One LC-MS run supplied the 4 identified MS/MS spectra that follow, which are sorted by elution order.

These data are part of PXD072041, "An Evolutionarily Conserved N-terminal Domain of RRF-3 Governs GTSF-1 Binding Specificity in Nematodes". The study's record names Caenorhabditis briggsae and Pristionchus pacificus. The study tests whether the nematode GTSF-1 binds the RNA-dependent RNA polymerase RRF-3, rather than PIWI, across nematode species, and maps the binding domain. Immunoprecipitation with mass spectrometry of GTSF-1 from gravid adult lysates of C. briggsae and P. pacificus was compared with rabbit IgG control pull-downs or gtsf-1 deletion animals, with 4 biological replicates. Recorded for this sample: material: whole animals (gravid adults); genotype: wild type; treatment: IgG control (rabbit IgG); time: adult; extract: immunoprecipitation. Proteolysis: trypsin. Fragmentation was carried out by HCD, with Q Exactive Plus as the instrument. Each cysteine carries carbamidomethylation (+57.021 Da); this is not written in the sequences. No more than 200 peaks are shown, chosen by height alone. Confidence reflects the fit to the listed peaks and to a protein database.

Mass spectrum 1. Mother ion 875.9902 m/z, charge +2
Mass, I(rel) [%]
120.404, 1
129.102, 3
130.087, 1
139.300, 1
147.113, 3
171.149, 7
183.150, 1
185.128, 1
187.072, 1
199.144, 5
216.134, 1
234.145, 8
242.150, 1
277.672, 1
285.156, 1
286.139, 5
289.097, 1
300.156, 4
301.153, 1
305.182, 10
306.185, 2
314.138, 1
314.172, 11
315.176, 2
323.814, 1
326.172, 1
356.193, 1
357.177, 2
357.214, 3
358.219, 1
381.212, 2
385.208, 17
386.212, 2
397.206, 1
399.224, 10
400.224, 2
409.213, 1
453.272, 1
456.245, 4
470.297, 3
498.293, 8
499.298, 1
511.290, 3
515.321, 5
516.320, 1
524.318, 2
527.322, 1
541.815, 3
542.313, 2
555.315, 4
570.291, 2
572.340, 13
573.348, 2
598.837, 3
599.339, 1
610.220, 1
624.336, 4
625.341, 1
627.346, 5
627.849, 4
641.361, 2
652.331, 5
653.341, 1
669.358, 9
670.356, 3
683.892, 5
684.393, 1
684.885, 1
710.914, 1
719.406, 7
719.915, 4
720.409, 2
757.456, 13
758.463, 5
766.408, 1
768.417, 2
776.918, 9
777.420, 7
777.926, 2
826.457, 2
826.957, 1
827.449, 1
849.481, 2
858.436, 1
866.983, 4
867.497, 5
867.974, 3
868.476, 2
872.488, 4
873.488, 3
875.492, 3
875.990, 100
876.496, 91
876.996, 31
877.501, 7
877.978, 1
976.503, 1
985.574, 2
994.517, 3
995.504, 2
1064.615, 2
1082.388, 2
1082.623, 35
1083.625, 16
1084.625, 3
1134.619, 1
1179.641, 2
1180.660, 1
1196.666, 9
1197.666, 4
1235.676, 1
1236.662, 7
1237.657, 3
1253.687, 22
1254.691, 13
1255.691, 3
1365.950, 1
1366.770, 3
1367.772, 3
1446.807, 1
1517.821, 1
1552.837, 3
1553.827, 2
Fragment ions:
875.990 → prec^2+
876.496 → prec^2+ M+1
1082.623 → y11
876.996 → prec^2+ M+2
1253.687 → y13
385.208 → b4
1083.625 → y11 M+1
757.456 → y8
1254.691 → y13 M+1
572.340 → y6
314.172 → b3
305.182 → y3
399.224 → internal VDAL
776.918 → y16^2+
669.358 → b7
1196.666 → y12
498.293 → b5
234.145 → y2
877.501 → prec^2+ M+3
719.406 → y15^2+
777.420 → y16^2+ M+1
171.149 → a2
1236.662 → b13
627.346 → y13^2+
758.463 → y8 M+1
652.331 → b7-17
199.144 → b2
286.139 → internal VDA
515.321 → y5
683.892 → y14^2+
719.915 → y15^2+ M+1
1197.666 → y12 M+1
300.156 → internal DAL
872.488 → y9
866.983 → prec-18^2+
555.315 → b6
627.849 → y13^2+ M+1
1366.770 → y14
873.488 → y9 M+1
1255.691 → y13 M+2
994.517 → b10
357.214 → a4
470.297 → a5
1084.625 → y11 M+2
1552.837 → y16
1367.772 → y14 M+1
670.356 → b7 M+1
541.815 → y11^2+
598.837 → y12^2+
147.113 → y1
129.102 → y1-18
1237.657 → b13 M+1
511.290 → internal PIDGK
826.457 → y17^2+
573.348 → y6 M+1
1179.641 → b12
1553.827 → y16 M+1
1064.615 → y11-18
357.177 → internal DALG
386.212 → b4 M+1
985.574 → y10
641.361 → a7
306.185 → y3 M+1
542.313 → y11^2+ M+1
777.926 → y16^2+ M+2
400.224 → internal VDAL M+1
315.176 → b3 M+1
499.298 → b5 M+1
130.087 → y1-17
826.957 → y17^2+ M+1
1235.676 → y13-18
1517.821 → b16
684.393 → y14^2+ M+1
285.156 → internal LGN
766.408 → b8
599.339 → y12^2+ M+1
187.072 → internal DA
1446.807 → b15
216.134 → y2-18
976.503 → b10-18
242.150 → internal ALG
185.128 → internal AL
356.193 → internal ALGN
301.153 → internal DGK
527.322 → a6
516.320 → y5 M+1
358.219 → a4 M+1
326.172 → internal PID
Peptide call: VVDALGNPIDGKGPIASK (confident, 99%)
Elemental formula: C77H131N21O25; Bonds covered: 15 of 17; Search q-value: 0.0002

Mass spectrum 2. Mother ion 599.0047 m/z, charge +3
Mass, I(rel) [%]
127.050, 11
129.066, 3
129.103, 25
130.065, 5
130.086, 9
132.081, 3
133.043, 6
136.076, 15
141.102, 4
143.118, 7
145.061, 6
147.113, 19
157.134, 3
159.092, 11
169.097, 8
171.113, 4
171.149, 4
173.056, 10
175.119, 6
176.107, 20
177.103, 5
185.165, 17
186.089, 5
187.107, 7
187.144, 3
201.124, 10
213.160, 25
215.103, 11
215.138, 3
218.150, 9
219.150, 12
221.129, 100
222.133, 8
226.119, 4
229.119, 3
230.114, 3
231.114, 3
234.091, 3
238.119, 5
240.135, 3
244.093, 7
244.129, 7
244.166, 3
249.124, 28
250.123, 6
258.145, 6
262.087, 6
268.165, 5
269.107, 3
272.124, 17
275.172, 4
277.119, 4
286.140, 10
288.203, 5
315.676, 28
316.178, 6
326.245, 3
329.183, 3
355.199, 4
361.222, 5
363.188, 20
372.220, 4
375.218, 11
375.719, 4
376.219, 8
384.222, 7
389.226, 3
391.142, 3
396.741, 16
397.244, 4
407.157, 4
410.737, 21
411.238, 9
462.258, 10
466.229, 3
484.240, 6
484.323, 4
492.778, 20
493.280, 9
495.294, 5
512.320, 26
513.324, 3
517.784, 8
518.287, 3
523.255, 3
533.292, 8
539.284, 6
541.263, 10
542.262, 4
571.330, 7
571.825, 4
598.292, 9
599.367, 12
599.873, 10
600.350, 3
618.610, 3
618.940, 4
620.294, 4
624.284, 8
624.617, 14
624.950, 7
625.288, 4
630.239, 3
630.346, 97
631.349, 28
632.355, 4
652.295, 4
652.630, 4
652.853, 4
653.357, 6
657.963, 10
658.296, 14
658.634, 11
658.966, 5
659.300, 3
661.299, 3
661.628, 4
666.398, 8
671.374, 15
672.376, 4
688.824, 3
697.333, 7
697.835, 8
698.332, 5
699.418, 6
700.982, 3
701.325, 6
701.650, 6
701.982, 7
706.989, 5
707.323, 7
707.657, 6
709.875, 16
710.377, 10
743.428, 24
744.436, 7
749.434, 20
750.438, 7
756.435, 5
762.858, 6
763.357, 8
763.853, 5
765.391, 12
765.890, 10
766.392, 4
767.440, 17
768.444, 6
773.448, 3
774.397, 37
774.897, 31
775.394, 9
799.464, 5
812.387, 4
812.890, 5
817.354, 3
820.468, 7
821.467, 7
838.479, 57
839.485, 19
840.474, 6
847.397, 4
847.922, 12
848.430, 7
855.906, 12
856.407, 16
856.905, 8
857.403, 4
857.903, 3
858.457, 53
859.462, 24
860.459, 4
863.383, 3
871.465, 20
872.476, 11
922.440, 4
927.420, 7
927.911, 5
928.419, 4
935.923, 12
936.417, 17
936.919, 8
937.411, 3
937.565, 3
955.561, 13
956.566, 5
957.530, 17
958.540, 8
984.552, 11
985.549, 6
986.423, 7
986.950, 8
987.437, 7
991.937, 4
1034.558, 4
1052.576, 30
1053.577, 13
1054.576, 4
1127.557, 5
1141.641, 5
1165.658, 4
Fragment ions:
630.346 → y6
838.479 → b9
858.457 → y8
1052.576 → b11
631.349 → y6 M+1
315.676 → y6^2+
512.320 → b5
129.103 → y1-18
743.428 → y7
859.462 → y8 M+1
410.737 → b9-18^2+
363.188 → y3
749.434 → b8-18
839.485 → b9 M+1
147.113 → y1
957.530 → y9
767.440 → b8
1053.577 → b11 M+1
375.218 → b8-18^2+
541.263 → internal PGTAVD
286.140 → internal AVD
462.258 → y4
130.086 → y1-17
411.238 → b9-18^2+ M+1
169.097 → b2-17
533.292 → y5
517.784 → b11-18^2+
958.540 → y9 M+1
666.398 → b7
750.438 → b8-18 M+1
820.468 → b9-18
744.436 → y7 M+1
821.467 → b9-18 M+1
384.222 → b8^2+
484.240 → internal PAVSE
316.178 → y6^2+ M+1
768.444 → b8 M+1
258.145 → y2-18
268.165 → b3-17
495.294 → b5-17
1034.558 → b11-18
542.262 → internal PGTAVD M+1
632.355 → y6 M+2
860.459 → y8 M+2
1054.576 → b11 M+2
375.719 → b8-18^2+ M+1
355.199 → internal PAVS
484.323 → a5
1165.658 → b12
372.220 → y7^2+
230.114 → internal GTA
513.324 → b5 M+1
329.183 → internal GTAV
518.287 → b11-18^2+ M+1
Peptide call: KGVNLPGTAVDLPAVSEK (confident, 99%)
Elemental formula: C79H135N21O26; Bonds covered: 11 of 17; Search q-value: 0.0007; Source protein: Pyruvate kinase (WBGene00108891, A0A2A6BV53); Protein positions: 1096-1113
Further peaks fit a co-eluting peptide: VLLDGPASGVLR, charge 2, m/z 598.85; its peaks: y1 175.119, b2 213.160, y2 288.203, b3 326.245, y7 699.418, y8 756.435, y9 871.465, y10 984.552

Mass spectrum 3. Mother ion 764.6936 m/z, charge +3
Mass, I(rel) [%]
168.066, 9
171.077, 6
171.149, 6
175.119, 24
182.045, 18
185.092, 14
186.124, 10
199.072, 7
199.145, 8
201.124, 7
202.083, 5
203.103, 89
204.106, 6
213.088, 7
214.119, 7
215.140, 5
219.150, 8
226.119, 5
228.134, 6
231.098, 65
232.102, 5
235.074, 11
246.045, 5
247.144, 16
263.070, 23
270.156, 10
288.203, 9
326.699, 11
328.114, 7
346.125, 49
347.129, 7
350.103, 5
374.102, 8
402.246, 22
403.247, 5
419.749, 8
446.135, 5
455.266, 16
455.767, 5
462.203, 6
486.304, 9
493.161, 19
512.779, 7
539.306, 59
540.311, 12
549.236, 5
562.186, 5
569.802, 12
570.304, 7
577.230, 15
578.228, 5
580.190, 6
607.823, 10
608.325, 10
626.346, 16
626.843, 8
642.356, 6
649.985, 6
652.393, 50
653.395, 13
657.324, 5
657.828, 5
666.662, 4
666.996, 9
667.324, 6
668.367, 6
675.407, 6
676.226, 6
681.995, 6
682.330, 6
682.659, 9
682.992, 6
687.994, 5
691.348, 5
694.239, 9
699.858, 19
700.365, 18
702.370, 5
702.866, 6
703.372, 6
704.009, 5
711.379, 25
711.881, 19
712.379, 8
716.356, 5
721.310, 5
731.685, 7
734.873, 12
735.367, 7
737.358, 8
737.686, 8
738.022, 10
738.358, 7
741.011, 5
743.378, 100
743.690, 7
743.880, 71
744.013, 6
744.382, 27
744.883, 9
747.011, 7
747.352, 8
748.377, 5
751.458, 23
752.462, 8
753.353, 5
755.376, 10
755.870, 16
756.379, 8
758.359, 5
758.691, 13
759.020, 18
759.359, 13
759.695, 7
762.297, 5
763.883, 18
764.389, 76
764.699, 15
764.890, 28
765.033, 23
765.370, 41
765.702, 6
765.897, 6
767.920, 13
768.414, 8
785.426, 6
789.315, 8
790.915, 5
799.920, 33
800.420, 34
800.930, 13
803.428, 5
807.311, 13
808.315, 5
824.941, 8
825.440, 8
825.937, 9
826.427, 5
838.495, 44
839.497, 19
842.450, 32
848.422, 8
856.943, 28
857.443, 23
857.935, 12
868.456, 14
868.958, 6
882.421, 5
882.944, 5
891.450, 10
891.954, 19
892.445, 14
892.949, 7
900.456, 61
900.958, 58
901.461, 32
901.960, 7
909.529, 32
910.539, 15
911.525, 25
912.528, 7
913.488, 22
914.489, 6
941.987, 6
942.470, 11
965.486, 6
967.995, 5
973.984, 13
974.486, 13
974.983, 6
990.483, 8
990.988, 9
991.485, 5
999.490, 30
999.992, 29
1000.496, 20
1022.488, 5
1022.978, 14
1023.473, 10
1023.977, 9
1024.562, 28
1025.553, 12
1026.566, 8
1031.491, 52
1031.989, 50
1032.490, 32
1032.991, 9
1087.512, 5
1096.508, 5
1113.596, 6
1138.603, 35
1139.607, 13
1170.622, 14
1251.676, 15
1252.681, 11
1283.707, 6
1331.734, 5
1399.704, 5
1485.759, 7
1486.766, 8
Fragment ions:
743.378 → y13^2+
203.103 → a2
743.880 → y13^2+ M+1
231.098 → b2
900.456 → y16^2+
539.306 → y4
900.958 → y16^2+ M+1
1031.491 → y18^2+
1031.989 → y18^2+ M+1
652.393 → y5
346.125 → b3
838.495 → y7
1138.603 → y10
800.420 → y14^2+ M+1
799.920 → y14^2+
1032.490 → y18^2+ M+2
901.461 → y16^2+ M+2
909.529 → y8
999.490 → y18-64^2+
999.992 → y18-64^2+ M+1
856.943 → y15^2+
1024.562 → y9
744.382 → y13^2+ M+2
711.379 → y13-64^2+
175.119 → y1
263.070 → internal DM[Oxidation]
857.443 → y15^2+ M+1
751.458 → y6
402.246 → y3
1000.496 → y18-64^2+ M+2
839.497 → y7 M+1
699.858 → y12^2+
493.161 → b4
711.881 → y13-64^2+ M+1
891.954 → y16-17^2+
759.020 → prec-18^3+ M+1
700.365 → y12^2+ M+1
626.346 → y11^2+
455.266 → y8^2+
910.539 → y8 M+1
1251.676 → y11
868.456 → y16-64^2+
1022.978 → y18-17^2+
974.486 → y17^2+ M+1
973.984 → y17^2+
759.359 → prec-18^3+ M+2
1139.607 → y10 M+1
758.691 → prec-18^3+
767.920 → y14-64^2+
653.395 → y5 M+1
569.802 → y10^2+
540.311 → y4 M+1
734.873 → y13-17^2+
235.074 → internal M[Oxidation]S
1252.681 → y11 M+1
326.699 → y5^2+
1023.473 → y18-17^2+ M+1
270.156 → y4^2+
891.450 → y16-18^2+
1032.991 → y18^2+ M+3
694.239 → b6
1023.977 → y18-17^2+ M+2
825.937 → y15-64^2+ M+2
288.203 → y2
744.883 → y13^2+ M+3
419.749 → y7^2+
825.440 → y15-64^2+ M+1
712.379 → y13-64^2+ M+2
768.414 → y14-64^2+ M+1
1486.766 → y13 M+1
824.941 → y15-64^2+
789.315 → b7-18
752.462 → y6 M+1
626.843 → y11^2+ M+1
848.422 → y15-17^2+
759.695 → prec-18^3+ M+3
328.114 → b3-18
1485.759 → y13
347.129 → b3 M+1
512.779 → y9^2+
901.960 → y16^2+ M+3
201.124 → internal LS
213.088 → b2-18
570.304 → y10^2+ M+1
204.106 → a2 M+1
974.983 → y17^2+ M+2
580.190 → b5
228.134 → internal NL
868.958 → y16-64^2+ M+1
462.203 → internal M[Oxidation]SNL
676.226 → b6-18
403.247 → y3 M+1
562.186 → b5-18
232.102 → b2 M+1
350.103 → internal DM[Oxidation]S
687.994 → y18^3+
1022.488 → y18-18^2+
691.348 → y12-17^2+
790.915 → y14-18^2+
202.083 → internal SN
455.767 → y8^2+ M+1
Peptide call: TEDM[Oxidation]SNLSM[Oxidation]LNDASVLHNLR (confident, 99%)
Elemental formula: C92H154N28O36S2; Bonds covered: 18 of 19; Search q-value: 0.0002; Source protein: Myo-2 (WBGene00116910, A0A2A6D0B2); Protein positions: 858-877

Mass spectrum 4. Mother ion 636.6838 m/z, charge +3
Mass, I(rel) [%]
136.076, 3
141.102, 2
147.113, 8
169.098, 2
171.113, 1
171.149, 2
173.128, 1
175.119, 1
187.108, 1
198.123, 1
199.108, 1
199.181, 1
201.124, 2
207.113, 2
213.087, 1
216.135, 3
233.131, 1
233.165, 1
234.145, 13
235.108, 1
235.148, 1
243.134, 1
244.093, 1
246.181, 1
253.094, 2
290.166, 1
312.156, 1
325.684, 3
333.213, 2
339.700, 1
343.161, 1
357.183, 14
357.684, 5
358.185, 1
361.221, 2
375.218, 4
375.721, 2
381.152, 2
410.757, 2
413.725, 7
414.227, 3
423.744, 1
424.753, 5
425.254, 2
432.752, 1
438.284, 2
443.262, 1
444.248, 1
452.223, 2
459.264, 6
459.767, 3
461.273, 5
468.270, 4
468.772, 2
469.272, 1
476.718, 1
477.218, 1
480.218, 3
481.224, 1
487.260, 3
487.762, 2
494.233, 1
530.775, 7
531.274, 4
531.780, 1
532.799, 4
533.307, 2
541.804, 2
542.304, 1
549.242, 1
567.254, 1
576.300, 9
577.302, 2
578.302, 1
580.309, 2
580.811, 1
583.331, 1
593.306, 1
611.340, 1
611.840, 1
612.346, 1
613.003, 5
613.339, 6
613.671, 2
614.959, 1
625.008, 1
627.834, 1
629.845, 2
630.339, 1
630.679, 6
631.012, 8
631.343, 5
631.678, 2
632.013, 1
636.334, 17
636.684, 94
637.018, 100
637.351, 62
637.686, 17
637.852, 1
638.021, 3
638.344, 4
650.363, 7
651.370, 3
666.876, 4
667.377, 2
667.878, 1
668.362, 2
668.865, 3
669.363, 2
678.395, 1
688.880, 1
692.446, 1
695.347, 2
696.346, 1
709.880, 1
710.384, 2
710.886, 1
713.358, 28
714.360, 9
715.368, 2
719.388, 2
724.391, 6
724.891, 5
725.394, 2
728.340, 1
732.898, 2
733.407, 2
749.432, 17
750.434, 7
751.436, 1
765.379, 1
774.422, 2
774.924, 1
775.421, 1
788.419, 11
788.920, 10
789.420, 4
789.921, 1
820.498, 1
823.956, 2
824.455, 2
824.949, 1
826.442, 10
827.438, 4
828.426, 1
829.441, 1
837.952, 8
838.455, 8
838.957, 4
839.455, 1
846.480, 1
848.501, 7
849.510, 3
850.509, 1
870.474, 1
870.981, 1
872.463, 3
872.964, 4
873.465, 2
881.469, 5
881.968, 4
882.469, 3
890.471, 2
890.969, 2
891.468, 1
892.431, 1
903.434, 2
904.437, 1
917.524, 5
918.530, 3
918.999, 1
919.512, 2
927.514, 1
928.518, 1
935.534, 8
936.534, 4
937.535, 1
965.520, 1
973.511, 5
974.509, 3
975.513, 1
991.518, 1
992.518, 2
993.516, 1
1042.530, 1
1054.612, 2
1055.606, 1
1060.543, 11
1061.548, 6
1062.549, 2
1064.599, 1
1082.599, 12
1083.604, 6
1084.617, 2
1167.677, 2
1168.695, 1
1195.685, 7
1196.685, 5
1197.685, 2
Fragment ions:
637.018 → prec^3+ M+1
636.684 → prec^3+
637.351 → prec^3+ M+2
713.358 → y6
749.432 → b7
637.686 → prec^3+ M+3
357.183 → y6^2+
234.145 → y2
1082.599 → b10
788.419 → b14^2+
1060.543 → y9
788.920 → b14^2+ M+1
826.442 → y7
576.300 → y5
714.360 → y6 M+1
147.113 → y1
631.012 → prec-17^3+
935.534 → b9
838.455 → b15^2+ M+1
837.952 → b15^2+
848.501 → b8
650.363 → b6
1195.685 → b11
530.775 → y9^2+
750.434 → b7 M+1
413.725 → y7^2+
1061.548 → y9 M+1
1083.604 → b10 M+1
459.264 → b9-18^2+
630.679 → prec-18^3+
613.339 → y16^3+ M+1
724.391 → b13^2+
357.684 → y6^2+ M+1
917.524 → b9-18
461.273 → y4
631.343 → prec-17^3+ M+1
724.891 → b13^2+ M+1
973.511 → y8
1196.685 → b11 M+1
881.469 → b16^2+
613.003 → y16^3+
424.753 → b8^2+
881.968 → b16^2+ M+1
789.420 → b14^2+ M+2
468.270 → b9^2+
375.218 → b7^2+
838.957 → b15^2+ M+2
936.534 → b9 M+1
872.964 → b16-18^2+ M+1
666.876 → b12^2+
531.274 → y9^2+ M+1
532.799 → b10-18^2+
872.463 → b16-18^2+
487.260 → y8^2+
974.509 → y8 M+1
849.510 → b8 M+1
918.530 → b9-18 M+1
459.767 → b9-18^2+ M+1
216.135 → y2-18
325.684 → b6^2+
651.370 → b6 M+1
882.469 → b16^2+ M+2
414.227 → y7^2+ M+1
480.218 → internal HDQV
253.094 → internal HD
425.254 → b8^2+ M+1
667.377 → b12^2+ M+1
577.302 → y5 M+1
468.772 → b9^2+ M+1
725.394 → b13^2+ M+2
487.762 → y8^2+ M+1
169.098 → b2
631.678 → prec-17^3+ M+2
715.368 → y6 M+2
580.309 → y10^2+
541.804 → b10^2+
1084.617 → b10 M+2
873.465 → b16-18^2+ M+2
375.721 → b7^2+ M+1
695.347 → y6-18
141.102 → a2
613.671 → y16^3+ M+2
1197.685 → b11 M+2
207.113 → internal SF-28
1054.612 → a10
438.284 → b4
381.152 → internal HDQ
1062.549 → y9 M+2
333.213 → y3
629.845 → y11^2+
531.780 → y9^2+ M+2
235.108 → internal SF
244.093 → internal DQ
751.436 → b7 M+2
444.248 → y4-17
358.185 → y6^2+ M+2
789.921 → b14^2+ M+3
870.474 → y15^2+
580.811 → y10^2+ M+1
839.455 → b15^2+ M+3
235.148 → y2 M+1
678.395 → internal PIRPDV
213.087 → internal PD
870.981 → y15^2+ M+1
632.013 → prec-17^3+ M+3
578.302 → y5 M+2
696.346 → y6-18 M+1
667.878 → b12^2+ M+2
187.108 → internal VS
937.535 → b9 M+2
1064.599 → b10-18
975.513 → y8 M+2
481.224 → internal HDQV M+1
829.441 → b15-17^2+
312.156 → internal PDV
494.233 → internal IHDQ
1042.530 → y9-18
443.262 → y4-18
850.509 → b8 M+2
918.999 → y16^2+
343.161 → internal DQV
542.304 → b10^2+ M+1
469.272 → b9^2+ M+2
Peptide call: APIRPDVVSFIHDQVSK (confident, 99%)
Elemental formula: C86H138N24O25; Bonds covered: 14 of 16; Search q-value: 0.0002; Source protein: Large ribosomal subunit protein uL4 C-terminal domain-containing protein (WBGene00284752, A0A8R1V4J0); Protein positions: 29-45